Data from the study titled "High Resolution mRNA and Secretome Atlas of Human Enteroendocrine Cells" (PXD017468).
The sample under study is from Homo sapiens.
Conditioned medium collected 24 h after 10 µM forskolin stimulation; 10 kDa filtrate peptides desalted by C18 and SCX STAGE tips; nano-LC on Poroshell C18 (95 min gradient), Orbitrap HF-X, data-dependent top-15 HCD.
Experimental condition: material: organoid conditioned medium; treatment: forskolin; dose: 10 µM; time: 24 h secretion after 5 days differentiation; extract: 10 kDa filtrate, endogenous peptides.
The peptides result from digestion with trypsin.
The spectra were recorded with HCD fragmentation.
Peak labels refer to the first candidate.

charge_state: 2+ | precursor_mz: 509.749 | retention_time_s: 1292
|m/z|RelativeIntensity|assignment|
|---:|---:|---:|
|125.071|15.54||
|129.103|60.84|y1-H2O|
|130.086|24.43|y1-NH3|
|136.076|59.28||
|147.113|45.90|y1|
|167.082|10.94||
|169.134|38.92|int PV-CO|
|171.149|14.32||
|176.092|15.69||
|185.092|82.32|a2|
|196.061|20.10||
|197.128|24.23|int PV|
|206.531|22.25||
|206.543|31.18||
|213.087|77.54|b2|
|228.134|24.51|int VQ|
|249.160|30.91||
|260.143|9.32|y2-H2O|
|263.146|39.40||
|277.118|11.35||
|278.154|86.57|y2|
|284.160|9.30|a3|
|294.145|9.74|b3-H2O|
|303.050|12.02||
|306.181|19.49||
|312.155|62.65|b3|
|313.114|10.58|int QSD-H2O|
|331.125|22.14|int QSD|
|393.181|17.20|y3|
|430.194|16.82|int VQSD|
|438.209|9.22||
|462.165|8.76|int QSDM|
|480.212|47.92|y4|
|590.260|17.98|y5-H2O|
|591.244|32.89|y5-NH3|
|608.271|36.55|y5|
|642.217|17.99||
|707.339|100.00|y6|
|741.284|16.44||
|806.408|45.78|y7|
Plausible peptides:
* DPVVQSDMK (99%)
Molecular formula: C42H71N11O16S
Theoretical neutral mass: 1017.4801 Da
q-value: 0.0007
Source protein: Heat shock 70 kDa protein 1A (HSPA1A, P0DMV8)
Organism: Homo sapiens